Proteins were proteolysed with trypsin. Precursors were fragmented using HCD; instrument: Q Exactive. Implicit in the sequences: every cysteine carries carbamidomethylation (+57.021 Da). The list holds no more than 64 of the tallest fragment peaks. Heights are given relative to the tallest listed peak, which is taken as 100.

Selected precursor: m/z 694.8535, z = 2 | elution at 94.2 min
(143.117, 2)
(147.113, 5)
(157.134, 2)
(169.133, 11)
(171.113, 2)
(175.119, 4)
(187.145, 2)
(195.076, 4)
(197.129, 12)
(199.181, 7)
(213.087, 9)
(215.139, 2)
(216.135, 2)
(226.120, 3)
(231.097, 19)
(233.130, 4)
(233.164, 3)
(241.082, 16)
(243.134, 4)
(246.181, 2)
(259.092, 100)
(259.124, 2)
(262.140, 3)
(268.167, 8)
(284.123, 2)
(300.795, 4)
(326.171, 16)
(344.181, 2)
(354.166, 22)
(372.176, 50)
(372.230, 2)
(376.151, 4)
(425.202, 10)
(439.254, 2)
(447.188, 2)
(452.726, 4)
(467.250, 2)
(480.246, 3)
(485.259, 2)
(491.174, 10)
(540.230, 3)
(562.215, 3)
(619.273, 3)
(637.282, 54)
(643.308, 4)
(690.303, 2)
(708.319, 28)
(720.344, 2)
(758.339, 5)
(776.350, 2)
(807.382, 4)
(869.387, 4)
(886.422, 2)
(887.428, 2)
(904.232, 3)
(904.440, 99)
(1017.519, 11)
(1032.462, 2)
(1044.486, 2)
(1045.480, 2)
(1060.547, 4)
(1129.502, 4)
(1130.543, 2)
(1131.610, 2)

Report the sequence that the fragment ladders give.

The 2+ precursor at m/z 694.8535 corresponds to a neutral mass of 1387.692 Da.

Beginning at water plus a proton (19.018), read the y ions from the C-terminus:
y1 147.113: +128.095 = K
y2 262.140: +115.027 = D
y3 425.202: +163.062 = Y
y4 540.230: +115.028 = D
y5 637.282: +97.052 = P
y6 708.319: +71.037 = A
y7 807.382: +99.063 = V
y8 904.440: +97.058 = P
y9 1017.519: +113.079 = L/I
Delta (MH+ - last y): 371.18 = an unread stretch

b ladder, starting at 1.007 for a proton, read from the N-terminus:
b2 259.092: +258.085 = a gap consistent with E + E
b3 372.176: +113.084 = L/I
b4 485.259: +113.083 = L/I

Putting the steps together: <gap 258.085>LLPVAPDYDK. This is not a full sequence. Each L may be isoleucine.

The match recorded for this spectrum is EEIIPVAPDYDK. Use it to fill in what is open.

258.085 Da is EE, whose residues add up to 258.085.
Its calculated mass is 1387.687 Da, and the precursor gives 1387.692.

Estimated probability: 0.99
What each peak is: 259.092 (b2), 904.440 (y8), 637.282 (y5), 372.176 (b3), 708.319 (y6), 354.166 (b3-18), 231.097 (a2), 241.082 (b2-18), 197.129 (internal PV), 169.133 (internal PV-28), 1017.519 (y9), 491.174 (internal PDYD), 425.202 (y3), 213.087 (internal PD), 268.167 (internal PVA), 147.113 (y1), 807.382 (y7), 376.151 (internal PDY), 452.726 (y8^2), 643.308 (internal PVAPDY), 243.134 (internal EI), 262.140 (y2), 540.230 (y4), 480.246 (internal PVAPD), 619.273 (y5-18), 485.259 (b4), 690.303 (y6-18), 344.181 (a3), 887.428 (y8-18 13C), 886.422 (y8-18), 215.139 (internal EI-28), 447.188 (internal APDY), 171.113 (internal VA), 143.117 (internal VA-28), 284.123 (internal APD), 467.250 (b4-18)